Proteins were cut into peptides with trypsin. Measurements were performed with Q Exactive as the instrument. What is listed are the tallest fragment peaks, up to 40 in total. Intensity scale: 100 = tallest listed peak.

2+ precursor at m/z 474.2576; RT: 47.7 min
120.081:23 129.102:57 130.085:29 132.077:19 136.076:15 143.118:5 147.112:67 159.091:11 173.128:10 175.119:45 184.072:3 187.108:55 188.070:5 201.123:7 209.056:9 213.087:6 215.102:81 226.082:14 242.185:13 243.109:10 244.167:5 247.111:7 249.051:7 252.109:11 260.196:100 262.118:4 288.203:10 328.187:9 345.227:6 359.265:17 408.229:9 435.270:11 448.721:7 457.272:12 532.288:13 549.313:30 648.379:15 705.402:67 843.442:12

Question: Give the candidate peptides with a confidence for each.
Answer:
* NQGVNFLR (99%)

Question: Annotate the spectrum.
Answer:
175.119 y1
288.203 y2
435.270 y3
549.313 y4
648.379 y5
705.402 y6
243.109 b2
532.288 y4-NH3
226.082 b2-NH3
120.081 immonium F

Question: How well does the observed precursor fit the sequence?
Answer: Calculated m/z 474.2565 implies an error of +2.3 ppm.